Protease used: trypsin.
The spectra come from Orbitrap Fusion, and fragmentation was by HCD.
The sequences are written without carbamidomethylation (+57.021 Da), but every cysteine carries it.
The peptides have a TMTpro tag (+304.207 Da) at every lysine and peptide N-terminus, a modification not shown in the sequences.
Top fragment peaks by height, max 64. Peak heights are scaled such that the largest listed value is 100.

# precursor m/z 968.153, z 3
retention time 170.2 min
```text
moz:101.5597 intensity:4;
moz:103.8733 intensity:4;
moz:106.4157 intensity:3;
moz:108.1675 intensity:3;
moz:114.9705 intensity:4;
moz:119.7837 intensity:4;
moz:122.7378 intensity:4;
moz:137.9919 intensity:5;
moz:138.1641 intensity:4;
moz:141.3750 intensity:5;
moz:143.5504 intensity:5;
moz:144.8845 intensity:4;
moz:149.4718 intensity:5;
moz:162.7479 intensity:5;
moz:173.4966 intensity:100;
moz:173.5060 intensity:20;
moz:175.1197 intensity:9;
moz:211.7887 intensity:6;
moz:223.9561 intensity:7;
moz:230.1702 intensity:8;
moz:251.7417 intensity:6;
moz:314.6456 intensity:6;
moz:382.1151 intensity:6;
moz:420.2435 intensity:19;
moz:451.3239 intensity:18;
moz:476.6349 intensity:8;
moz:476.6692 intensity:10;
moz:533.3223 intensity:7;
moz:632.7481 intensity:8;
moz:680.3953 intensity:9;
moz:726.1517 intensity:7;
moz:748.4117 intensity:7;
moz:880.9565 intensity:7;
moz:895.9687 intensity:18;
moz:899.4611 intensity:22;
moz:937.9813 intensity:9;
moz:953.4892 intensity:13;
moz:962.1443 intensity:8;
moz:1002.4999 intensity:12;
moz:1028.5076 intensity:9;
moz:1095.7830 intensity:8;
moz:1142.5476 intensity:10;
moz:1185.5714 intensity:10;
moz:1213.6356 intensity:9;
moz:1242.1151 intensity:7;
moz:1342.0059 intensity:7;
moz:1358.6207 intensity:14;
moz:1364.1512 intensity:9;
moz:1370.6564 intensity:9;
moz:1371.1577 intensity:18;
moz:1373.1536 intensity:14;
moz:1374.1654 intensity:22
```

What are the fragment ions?
175.1197 -> y1, 899.4611 -> y8, 1028.5076 -> y9, 1142.5476 -> y10, 1358.6207 -> y12, 895.9687 -> y13++, 953.4892 -> y14++, 1185.5714 -> y18++, 1242.1151 -> y19++, 420.2435 -> b1, 533.3223 -> b2, 680.3953 -> b3, 880.9565 -> b10++, 937.9813 -> b11++, 1002.4999 -> b12++, 962.1443 -> prec-H2O+++

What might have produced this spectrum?
DIFAMDDKSENEPIENEAAR
Assignment confidence: 0.99

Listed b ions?
b1, b2, b3, b10, b11 and b12.